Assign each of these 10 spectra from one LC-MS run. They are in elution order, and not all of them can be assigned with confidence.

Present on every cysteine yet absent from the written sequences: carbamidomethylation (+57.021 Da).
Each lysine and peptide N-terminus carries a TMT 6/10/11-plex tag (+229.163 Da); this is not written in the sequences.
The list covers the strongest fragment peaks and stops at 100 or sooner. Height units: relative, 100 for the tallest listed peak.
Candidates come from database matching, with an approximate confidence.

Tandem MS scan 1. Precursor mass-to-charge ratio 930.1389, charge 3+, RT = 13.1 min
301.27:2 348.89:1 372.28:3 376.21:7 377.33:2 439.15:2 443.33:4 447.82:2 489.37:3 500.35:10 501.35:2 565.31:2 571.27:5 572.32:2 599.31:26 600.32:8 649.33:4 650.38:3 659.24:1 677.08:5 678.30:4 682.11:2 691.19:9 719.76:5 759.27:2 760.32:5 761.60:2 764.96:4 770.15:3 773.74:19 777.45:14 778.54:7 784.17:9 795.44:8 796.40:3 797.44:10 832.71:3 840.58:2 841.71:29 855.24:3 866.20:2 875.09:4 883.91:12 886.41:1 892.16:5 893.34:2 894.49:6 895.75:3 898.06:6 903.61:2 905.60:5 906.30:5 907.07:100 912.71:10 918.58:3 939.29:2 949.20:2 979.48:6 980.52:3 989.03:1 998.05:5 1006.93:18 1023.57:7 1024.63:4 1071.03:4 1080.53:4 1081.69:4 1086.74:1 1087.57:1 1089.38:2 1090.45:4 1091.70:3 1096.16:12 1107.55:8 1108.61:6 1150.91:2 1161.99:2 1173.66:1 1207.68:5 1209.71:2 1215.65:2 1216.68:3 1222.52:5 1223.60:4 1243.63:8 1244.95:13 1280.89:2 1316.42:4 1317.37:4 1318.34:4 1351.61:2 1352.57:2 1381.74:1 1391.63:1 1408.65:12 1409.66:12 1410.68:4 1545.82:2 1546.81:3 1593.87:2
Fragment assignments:
376.21 → y1
489.37 → y2
649.33 → y3
777.45 → y4
979.48 → y6
1107.55 → y7
1222.52 → y8
1408.65 → y10
1545.82 → y11
773.74 → y11(2+)
1244.95 → y21(2+)
372.28 → b2
443.33 → b3
500.35 → b4
599.31 → b5
795.44 → b7
894.49 → b8
1023.57 → b9
1080.53 → b10
1243.63 → b11
691.19 → b12(2+)
784.17 → b14(2+)
841.71 → b15(2+)
905.60 → b16(2+)
1006.93 → b18(2+)
377.33 → y1 13C
501.35 → b4 13C
600.32 → b5 13C
778.54 → y4 13C
796.40 → b7 13C
980.52 → y6 13C
1024.63 → b9 13C
1108.61 → y7 13C
1223.60 → y8 13C
1409.66 → y10 13C
1546.81 → y11 13C
Peptide candidates: {"AAAGVPVVEGYHGEDQSDQCLK": "secure, 99%"}
Molecular formula: C114[13C]8H192N30[15N]2O40S
Calculated monoisotopic mass: 2787.3903 Da
Error: +1.6 ppm
Matched intensity: 49%
Backbone bonds with an ion: 18 of 21
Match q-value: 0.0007
Protein: Methylcrotonoyl-CoA carboxylase subunit alpha, mitochondrial (MCCC1, Q96RQ3)
Order not fixed by the main ion series: P6-V7, G13-E14, S17-D18

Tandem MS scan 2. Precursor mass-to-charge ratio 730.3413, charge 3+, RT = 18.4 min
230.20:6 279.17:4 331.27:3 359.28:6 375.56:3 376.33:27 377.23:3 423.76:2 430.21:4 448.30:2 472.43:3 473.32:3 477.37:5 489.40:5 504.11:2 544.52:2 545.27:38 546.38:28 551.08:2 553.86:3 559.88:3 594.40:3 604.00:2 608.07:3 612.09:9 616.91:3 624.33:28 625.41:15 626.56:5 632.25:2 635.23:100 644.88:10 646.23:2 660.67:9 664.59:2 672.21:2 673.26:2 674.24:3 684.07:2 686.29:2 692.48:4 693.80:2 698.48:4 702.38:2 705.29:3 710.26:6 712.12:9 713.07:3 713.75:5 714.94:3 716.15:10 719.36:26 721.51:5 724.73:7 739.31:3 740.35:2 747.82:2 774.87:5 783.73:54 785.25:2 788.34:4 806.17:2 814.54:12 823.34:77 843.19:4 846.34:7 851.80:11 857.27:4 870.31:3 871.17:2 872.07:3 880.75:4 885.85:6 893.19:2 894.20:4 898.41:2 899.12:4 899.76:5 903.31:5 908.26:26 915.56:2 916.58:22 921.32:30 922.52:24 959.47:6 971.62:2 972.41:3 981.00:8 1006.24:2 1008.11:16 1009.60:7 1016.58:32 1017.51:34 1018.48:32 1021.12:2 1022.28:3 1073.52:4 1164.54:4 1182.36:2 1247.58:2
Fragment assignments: no ion series assigned
Peptide candidates: unknown

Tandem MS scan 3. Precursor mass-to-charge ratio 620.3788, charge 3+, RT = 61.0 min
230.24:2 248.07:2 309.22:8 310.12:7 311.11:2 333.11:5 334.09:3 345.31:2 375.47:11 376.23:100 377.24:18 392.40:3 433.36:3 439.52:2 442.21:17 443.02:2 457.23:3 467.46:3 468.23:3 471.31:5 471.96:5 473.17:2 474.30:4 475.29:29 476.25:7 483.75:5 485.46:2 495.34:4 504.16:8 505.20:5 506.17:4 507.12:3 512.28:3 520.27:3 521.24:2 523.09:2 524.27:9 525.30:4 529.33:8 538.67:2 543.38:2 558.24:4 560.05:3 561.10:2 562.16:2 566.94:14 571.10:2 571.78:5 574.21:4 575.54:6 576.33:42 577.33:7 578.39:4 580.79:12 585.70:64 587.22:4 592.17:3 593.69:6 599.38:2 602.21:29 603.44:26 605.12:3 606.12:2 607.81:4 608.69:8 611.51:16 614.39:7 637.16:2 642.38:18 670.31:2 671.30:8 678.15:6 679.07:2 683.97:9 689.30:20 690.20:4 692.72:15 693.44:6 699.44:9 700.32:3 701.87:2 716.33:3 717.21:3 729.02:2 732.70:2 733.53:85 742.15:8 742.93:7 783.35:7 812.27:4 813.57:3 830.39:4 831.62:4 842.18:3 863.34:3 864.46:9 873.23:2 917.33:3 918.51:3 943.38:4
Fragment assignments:
376.23 → y1
475.29 → y2
576.33 → y3
689.30 → y4
442.21 → b2
783.35 → b5
943.38 → b6
529.33 → b7(2+)
585.70 → b8(2+)
642.38 → b9(2+)
692.72 → b10(2+)
683.97 → b10-H2O(2+)
733.53 → b11-H2O(2+)
377.24 → y1 13C
443.02 → b2 13C
476.25 → y2 13C
577.33 → y3 13C
690.20 → y4 13C
Peptide candidates: {"VIPPFCNLLTVK": "secure, 99%"}
Molecular formula: C82[13C]8H149N17[15N]2O20S
Calculated monoisotopic mass: 1858.1156 Da
Error: -0.6 ppm
Matched intensity: 53%
Backbone bonds with an ion: 8 of 11
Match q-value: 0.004
Protein: Importin subunit alpha-3 (KPNA4, O00629)
Order not fixed by the main ion series: V1-I2, P3-F5

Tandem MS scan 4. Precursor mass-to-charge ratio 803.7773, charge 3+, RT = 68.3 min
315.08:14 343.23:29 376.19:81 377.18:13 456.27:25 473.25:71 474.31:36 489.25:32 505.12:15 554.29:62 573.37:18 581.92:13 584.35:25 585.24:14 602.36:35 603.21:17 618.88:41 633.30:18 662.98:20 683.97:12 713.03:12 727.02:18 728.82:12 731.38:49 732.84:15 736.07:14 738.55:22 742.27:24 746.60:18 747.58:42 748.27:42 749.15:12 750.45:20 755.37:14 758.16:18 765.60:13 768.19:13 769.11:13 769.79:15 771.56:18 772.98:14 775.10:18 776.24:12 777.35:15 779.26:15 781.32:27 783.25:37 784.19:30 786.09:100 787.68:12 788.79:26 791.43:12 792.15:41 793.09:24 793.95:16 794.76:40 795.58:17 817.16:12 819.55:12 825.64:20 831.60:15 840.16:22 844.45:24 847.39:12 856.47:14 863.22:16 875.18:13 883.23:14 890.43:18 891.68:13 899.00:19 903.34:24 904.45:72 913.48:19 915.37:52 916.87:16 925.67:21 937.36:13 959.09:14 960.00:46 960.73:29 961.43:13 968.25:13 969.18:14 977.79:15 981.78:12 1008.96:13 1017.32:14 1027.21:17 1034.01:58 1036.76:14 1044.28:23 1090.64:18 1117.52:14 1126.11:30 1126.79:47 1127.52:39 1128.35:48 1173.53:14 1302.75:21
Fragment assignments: no ion series assigned
Peptide candidates: unidentified

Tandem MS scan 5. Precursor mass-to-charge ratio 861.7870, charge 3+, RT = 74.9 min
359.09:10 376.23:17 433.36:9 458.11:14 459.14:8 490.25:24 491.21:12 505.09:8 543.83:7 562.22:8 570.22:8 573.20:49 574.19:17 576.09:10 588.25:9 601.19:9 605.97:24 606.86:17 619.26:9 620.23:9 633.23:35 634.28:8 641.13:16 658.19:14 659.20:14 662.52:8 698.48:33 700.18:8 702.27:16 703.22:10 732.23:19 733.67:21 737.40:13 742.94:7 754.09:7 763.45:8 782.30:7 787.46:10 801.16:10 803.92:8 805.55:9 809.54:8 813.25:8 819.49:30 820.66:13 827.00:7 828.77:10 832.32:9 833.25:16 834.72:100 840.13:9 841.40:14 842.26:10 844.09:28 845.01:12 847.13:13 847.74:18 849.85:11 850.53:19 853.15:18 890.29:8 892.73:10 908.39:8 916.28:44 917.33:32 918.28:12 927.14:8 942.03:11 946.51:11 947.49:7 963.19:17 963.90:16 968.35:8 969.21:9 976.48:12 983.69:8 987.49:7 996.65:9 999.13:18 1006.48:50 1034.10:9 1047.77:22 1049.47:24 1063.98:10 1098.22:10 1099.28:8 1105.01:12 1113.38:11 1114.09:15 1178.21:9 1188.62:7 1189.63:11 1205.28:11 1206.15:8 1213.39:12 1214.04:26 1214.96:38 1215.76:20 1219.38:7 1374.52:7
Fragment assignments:
376.23 → y1
490.25 → y3
619.26 → y4
732.23 → y5
833.25 → y6
946.51 → y7
1188.62 → y9
763.45 → y12(2+)
834.72 → y14(2+)
1006.48 → y17(2+)
1063.98 → y18(2+)
359.09 → b1
458.11 → b2
573.20 → b3
702.27 → b4
916.28 → b6
987.49 → b7
698.48 → b11(2+)
819.49 → b13(2+)
574.19 → b3 13C
703.22 → b4 13C
917.33 → b6 13C
947.49 → y7 13C
Peptide candidates: {"EVDEVDAALSDLEITLEGGK, carrying a sodium ion in place of a proton (+21.982 Da) at an undetermined site": "probable, 90%"}
Protein: Fermitin family homolog 2 (FERMT2, Q96AC1)

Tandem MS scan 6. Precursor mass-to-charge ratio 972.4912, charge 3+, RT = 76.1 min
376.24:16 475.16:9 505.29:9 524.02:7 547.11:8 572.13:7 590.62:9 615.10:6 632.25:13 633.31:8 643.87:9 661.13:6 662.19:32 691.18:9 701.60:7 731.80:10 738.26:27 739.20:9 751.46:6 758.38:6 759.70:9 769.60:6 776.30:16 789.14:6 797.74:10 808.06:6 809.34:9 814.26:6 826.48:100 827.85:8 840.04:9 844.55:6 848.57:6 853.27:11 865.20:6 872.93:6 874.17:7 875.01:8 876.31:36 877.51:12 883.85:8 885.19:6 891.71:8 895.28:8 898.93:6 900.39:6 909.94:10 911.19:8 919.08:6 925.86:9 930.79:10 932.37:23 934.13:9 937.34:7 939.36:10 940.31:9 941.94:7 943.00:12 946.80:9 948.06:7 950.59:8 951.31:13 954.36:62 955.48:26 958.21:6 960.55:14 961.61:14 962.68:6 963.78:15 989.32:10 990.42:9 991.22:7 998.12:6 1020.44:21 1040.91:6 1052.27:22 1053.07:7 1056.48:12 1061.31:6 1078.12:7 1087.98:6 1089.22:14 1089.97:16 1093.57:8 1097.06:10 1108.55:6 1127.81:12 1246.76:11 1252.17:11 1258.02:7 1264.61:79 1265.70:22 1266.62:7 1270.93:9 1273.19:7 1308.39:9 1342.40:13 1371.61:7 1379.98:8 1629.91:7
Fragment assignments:
524.02 → y4
738.26 → y6
853.27 → y7
1052.27 → y9
1264.61 → y11
963.78 → y17(2+)
1020.44 → y18(2+)
1078.12 → y19(2+)
1127.81 → y20(2+)
1308.39 → y23(2+)
547.11 → b3
662.19 → b4
876.31 → b6
989.32 → b7
826.48 → b13(2+)
875.01 → b14(2+)
932.37 → b15(2+)
1342.40 → b22(2+)
739.20 → y6 13C
877.51 → b6 13C
1053.07 → y9 13C
1265.70 → y11 13C
Peptide candidates: {"AFVDVDLLLGEIDPDQADITYEGR, carrying a sodium ion in place of a proton (+21.982 Da) at an undetermined site": "probable, 90%"}
Protein: Golgi-associated PDZ and coiled-coil motif-containing protein (GOPC, Q9HD26)

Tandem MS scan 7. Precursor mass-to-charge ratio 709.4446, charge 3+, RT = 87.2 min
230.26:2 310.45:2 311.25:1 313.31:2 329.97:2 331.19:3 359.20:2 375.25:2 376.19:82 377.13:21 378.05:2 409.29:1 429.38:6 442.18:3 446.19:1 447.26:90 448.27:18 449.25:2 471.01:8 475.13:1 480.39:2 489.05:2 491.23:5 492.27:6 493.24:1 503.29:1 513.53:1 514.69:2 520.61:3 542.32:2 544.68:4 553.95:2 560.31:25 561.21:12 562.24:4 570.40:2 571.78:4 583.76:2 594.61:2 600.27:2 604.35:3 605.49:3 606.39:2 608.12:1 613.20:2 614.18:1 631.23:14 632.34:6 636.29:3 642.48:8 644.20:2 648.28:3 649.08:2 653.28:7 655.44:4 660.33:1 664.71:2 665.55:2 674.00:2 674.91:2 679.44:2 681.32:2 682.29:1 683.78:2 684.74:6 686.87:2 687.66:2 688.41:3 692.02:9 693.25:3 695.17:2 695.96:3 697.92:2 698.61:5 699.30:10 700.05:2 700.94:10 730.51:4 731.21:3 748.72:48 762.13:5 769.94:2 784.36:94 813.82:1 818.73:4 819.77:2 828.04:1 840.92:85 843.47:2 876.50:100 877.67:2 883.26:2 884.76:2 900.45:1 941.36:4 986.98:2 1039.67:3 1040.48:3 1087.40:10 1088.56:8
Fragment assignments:
376.19 → y1
447.26 → y2
560.31 → y3
631.23 → y4
730.51 → y5
843.47 → y6
1039.67 → y8
1087.40 → b8
642.48 → b10(2+)
699.30 → b11(2+)
748.72 → b12(2+)
784.36 → b13(2+)
840.92 → b14(2+)
876.50 → b15(2+)
542.32 → y3-H2O
377.13 → y1 13C
448.27 → y2 13C
561.21 → y3 13C
632.34 → y4 13C
1088.56 → b8 13C
Peptide candidates: {"LVPACIGFPVLVALAK": "secure, 99%"}
Molecular formula: C96[13C]8H174N20[15N]2O22S
Calculated monoisotopic mass: 2125.3103 Da
Error: +0.8 ppm
Matched intensity: 75%
Backbone bonds with an ion: 7 of 15
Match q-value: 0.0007
Protein: Signal peptide peptidase (HM13, Q8TCT9)
Order not fixed by the main ion series: L1-F8, P9-V10

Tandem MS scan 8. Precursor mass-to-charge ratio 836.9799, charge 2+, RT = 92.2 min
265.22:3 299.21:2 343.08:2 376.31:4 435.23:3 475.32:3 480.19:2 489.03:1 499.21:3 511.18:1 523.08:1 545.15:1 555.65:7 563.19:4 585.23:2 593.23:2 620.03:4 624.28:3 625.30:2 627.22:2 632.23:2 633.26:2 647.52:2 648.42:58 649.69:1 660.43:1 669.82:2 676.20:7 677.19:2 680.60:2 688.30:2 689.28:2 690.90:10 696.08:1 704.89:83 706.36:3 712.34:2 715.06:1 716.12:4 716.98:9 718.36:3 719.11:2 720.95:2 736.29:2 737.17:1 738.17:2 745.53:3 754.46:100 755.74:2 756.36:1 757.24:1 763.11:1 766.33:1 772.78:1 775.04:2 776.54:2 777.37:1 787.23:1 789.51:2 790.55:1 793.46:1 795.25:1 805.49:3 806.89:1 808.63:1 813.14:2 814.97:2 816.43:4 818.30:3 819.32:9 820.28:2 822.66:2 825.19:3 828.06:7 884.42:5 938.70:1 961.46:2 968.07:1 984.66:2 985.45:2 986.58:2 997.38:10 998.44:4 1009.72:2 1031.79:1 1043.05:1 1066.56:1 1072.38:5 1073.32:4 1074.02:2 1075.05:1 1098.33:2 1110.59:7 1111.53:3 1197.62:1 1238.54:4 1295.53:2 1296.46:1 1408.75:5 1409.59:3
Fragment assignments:
265.22 → y2
435.23 → y4
563.19 → y5
676.20 → y6
884.42 → b5
997.38 → b6
1110.59 → b7
1238.54 → b8
1408.75 → b10
828.06 → p-H2O(2+)
677.19 → y6 13C
998.44 → b6 13C
1111.53 → b7 13C
1409.59 → b10 13C
Peptide candidates: {"SYLYQILQGIVF": "probable, 90%"}
Molecular formula: C79[13C]4H126N15[15N]O20
Calculated monoisotopic mass: 1671.9439 Da
Error: +0.8 ppm
Matched intensity: 13%
Backbone bonds with an ion: 5 of 11
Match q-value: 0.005
Protein: Cyclin-dependent kinase 1 (CDK1, P06493)
Order not fixed by the main ion series: S1-Q5, G9-I10, V11-F12

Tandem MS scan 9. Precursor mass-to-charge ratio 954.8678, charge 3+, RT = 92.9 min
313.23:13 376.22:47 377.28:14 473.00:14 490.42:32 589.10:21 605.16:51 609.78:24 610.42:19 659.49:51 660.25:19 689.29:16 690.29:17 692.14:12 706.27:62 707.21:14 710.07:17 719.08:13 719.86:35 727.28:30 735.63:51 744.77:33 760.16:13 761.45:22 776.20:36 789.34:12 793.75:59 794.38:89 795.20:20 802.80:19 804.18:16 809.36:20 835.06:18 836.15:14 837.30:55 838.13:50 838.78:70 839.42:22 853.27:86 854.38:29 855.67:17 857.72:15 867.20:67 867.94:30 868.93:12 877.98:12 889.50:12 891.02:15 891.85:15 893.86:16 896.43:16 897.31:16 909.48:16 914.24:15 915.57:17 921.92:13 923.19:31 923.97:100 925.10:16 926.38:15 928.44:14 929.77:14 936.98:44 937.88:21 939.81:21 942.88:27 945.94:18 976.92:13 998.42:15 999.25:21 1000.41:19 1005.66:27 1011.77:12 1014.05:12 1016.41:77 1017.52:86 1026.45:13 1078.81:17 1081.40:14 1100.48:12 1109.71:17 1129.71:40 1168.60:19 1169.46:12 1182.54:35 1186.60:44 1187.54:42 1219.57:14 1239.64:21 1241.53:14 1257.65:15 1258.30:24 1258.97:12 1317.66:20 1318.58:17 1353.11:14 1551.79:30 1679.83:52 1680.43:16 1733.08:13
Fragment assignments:
376.22 → y1
490.42 → y2
605.16 → y3
706.27 → y4
853.27 → y5
1016.41 → y6
1257.65 → y9
589.10 → b3
690.29 → b4
837.30 → b5
1317.66 → b10
710.07 → b11(2+)
802.80 → b13(2+)
838.78 → b14(2+)
867.20 → b15(2+)
923.97 → b16(2+)
1078.81 → b18(2+)
689.29 → y4-NH3
998.42 → y6-H2O
1168.60 → y8-H2O
1239.64 → y9-H2O
1186.60 → y8 or b20(2+)
377.28 → y1 13C
707.21 → y4 13C
854.38 → y5 13C
1169.46 → y8-H2O 13C
1318.58 → b10 13C
Peptide candidates: {"VLFTFPGNLVTSVAGIYFTDNK picked at isotope +1": "probable, 95%"}
Molecular formula: C130[13C]8H211N27[15N]2O36
Calculated monoisotopic mass: 2860.5781 Da
Matched intensity: 36%
Backbone bonds with an ion: 14 of 21
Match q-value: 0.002
Protein: TRPM8 channel-associated factor 1 (TCAF1, Q9Y4C2)
Order not fixed by the main ion series: V1-F3, P6-V10, S12-V13

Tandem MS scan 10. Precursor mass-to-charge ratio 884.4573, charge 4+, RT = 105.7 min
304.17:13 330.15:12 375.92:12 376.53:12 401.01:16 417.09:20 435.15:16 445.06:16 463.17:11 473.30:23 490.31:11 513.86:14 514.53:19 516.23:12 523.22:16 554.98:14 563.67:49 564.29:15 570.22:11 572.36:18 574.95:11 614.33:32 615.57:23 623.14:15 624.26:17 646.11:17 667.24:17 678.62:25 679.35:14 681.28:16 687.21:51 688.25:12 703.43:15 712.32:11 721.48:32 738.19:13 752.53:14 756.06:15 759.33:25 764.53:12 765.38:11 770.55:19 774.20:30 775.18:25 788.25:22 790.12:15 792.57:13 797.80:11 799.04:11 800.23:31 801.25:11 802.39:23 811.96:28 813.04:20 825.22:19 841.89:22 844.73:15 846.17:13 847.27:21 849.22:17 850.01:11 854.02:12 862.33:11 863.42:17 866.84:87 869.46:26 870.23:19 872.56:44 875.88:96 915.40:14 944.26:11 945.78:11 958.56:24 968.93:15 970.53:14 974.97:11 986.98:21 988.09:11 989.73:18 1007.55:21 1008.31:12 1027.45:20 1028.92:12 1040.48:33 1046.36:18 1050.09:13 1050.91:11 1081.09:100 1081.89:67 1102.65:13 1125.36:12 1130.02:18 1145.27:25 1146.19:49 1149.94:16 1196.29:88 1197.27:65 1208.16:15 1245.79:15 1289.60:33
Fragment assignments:
304.17 → y2
417.09 → y3
516.23 → y4
774.20 → y6
847.27 → y15(2+)
1081.09 → y19(2+)
1196.29 → y21(2+)
1289.60 → y23(2+)
687.21 → b4
800.23 → b5
1046.36 → b17(2+)
1027.45 → b8-H2O
1245.79 → y22(2+) or b10
688.25 → b4 13C
801.25 → b5 13C
Peptide candidates: {"SPSWISASVTEPLEQVEAEAALLTEEVLER with a sodium ion in place of a proton (+21.982 Da) (unlocalised)": "uncertain, 40%"}

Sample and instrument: Sample origin: Homo sapiens. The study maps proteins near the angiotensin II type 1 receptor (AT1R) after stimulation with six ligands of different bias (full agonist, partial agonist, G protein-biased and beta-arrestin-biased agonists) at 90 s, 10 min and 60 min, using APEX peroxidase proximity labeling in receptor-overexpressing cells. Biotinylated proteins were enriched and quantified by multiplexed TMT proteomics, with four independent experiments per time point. Digestion of the proteins employed trypsin. Dissociation method: CID. The fragment scans are low resolution (about ±0.5 m/z).